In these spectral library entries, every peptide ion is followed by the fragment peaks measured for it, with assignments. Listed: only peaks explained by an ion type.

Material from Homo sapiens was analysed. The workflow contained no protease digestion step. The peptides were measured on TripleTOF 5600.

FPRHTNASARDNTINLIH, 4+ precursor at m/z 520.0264
110.0730	56	imm(H)
120.0810	50	imm(F)
156.0780	99	y(1)
377.1910	9	b(6)(2+)
383.2130	8	b(3)-18
496.2720	11	y(4)
510.2910	22	a(4)
538.2860	22	b(4)
662.8740	10	y(12)(2+)
719.8710	9	y(13)(2+)
726.3540	14	b(13)-17(2+)
735.3800	8	b(6)-18
791.4060	12	b(14)(2+)
1253.6230	12	b(11)
1253.6429	17	y(11)
1350.6360	11	b(12)-17
1440.6910	18	a(13)
1450.7010	26	b(13)-18
1468.6940	44	b(13)
1677.8280	19	b(15)-18
1695.8270	100	b(15)
1780.9270	57	a(16)
1808.9370	70	b(16)
1929.9980	17	y(17)
Est. probability: 0.99

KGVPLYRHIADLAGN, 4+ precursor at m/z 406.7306
133.0630	68	y(1)
136.0780	13	imm(Y)
239.1550	9	b(5)-18(2+)
285.1890	22	b(3)
478.9400	16	b(13)(3+)
497.9430	10	b(14)(3+)
568.3410	14	b(10)(2+)
625.8490	100	b(11)(2+)
933.5340	12	b(8)-18
951.5560	29	b(8)
966.5090	26	y(9)
1064.6500	12	b(9)
1233.6970	19	b(11)-17
1250.7040	68	b(11)
1363.8010	80	b(12)
1434.8459	16	b(13)
1491.8510	65	b(14)
Est. probability: 0.99

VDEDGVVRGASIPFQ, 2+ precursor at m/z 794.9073
147.0770	4	y(1)
294.1480	7	y(2)
391.1980	27	y(3)
870.4390	7	b(8)
875.5000	3	y(8)
956.5320	9	y(9)-18
974.5300	9	y(9)
998.4900	5	b(10)
1067.5229	10	b(11)-18
1085.5220	12	b(11)
1130.6500	5	y(11)
1170.6250	62	a(12)
1180.6071	8	b(12)-18
1198.6180	100	b(12)
1245.6610	4	y(12)
1374.7080	3	y(13)
1414.7430	11	a(14)
1442.7200	9	b(14)
Est. probability: 0.99

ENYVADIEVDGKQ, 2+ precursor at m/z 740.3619
136.0790	17	imm(Y)
244.0960	68	b(2)
407.1650	39	b(3)
447.2200	27	y(4)
488.2330	21	b(4)-18
546.3090	10	y(5)
674.2970	10	b(6)-18
675.3390	19	y(6)
788.3480	11	b(7)-17
903.4410	55	y(8)
974.4960	100	y(9)
1073.5630	45	y(10)
1219.5900	9	y(11)-17
1236.6340	19	y(11)
Est. probability: 0.99

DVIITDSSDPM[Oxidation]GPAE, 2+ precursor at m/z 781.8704
187.1090	23	a(2)
215.1030	39	b(2)
226.1230	24	int GPA
302.1220	28	int PM[Oxidation]G
316.1550	42	y(3)
328.1860	100	b(3)
373.1720	35	y(4)
441.2680	17	b(4)
542.3080	20	b(5)
553.2580	22	y(6)-64
617.2540	84	y(6)
732.3060	15	y(7)
928.4260	16	b(9)-18
1021.3800	28	y(10)
1122.4420	24	y(11)
1247.5920	17	b(12)
Est. probability: 0.90